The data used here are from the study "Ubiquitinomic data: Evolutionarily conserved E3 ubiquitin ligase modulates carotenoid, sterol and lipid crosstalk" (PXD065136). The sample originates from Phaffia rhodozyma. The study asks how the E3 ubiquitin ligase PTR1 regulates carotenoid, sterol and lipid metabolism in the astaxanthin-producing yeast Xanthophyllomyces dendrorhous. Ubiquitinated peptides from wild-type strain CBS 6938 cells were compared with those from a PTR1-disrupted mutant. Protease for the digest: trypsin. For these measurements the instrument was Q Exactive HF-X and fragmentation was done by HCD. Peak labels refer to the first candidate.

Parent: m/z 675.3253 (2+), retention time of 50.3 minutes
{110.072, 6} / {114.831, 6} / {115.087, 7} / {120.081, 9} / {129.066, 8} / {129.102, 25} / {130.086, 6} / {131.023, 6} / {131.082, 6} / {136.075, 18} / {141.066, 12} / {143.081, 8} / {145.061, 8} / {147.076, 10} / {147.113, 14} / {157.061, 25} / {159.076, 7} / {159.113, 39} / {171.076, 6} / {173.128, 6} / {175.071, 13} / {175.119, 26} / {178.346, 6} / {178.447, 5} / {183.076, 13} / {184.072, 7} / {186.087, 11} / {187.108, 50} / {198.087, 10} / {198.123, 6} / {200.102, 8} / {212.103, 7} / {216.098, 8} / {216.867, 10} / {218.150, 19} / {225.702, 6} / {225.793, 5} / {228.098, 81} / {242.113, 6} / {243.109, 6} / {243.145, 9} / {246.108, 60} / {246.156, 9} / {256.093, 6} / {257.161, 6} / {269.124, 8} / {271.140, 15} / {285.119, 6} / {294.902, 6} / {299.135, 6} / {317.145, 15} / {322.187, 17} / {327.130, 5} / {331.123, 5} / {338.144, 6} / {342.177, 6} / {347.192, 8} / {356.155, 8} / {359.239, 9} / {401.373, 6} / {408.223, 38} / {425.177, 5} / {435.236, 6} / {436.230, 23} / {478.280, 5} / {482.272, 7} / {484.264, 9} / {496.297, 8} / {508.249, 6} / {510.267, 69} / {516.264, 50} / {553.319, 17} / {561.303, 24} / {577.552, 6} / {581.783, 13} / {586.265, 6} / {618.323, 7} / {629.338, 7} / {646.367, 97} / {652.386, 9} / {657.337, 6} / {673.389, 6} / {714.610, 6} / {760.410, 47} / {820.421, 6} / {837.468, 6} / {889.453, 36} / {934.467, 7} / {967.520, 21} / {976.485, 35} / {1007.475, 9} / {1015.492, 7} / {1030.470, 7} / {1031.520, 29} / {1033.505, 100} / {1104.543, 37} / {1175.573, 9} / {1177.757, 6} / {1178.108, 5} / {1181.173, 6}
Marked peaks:
AA-CO internal: 115.09
immonium F: 120.08
AG internal: 129.07
SA-CO internal: 131.08
SA-H2O internal: 141.07
AA internal: 143.08
GS internal: 145.06
a2: 147.08
b2-H2O: 157.06
SA internal: 159.08
b2: 175.07
y1: 175.12
AGS-H2O internal: 198.09
AAG internal: 200.10
NP internal: 212.10
AGS internal: 216.10
b3-H2O: 228.10
b3: 246.11
b4-H2O: 299.14
b4: 317.15
y2: 322.19
SEN internal: 331.12
b5-H2O: 356.16
y3: 436.23
y9-H2O++: 508.25
y5-NH3: 629.34
y5: 646.37
y6: 760.41
y7: 889.45
y8: 976.49
y9-H2O: 1015.49
y9: 1033.51
y10: 1104.54
y11: 1175.57
Call: SSAAGSENPINFR
Probability correct: 0.99
Modifications: none
Chemical formula: C56H88N18O21
Calculated monoisotopic mass: 1348.6371 Da
Mass error: -0.8 ppm
Intensity explained: 50%
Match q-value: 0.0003
Protein match: D-lactate dehydrogenase (cytochrome) (A0A0F7SK17)
Position in protein: 39-51
Organism: Phaffia rhodozyma
Measured neutral mass: 1348.636 Da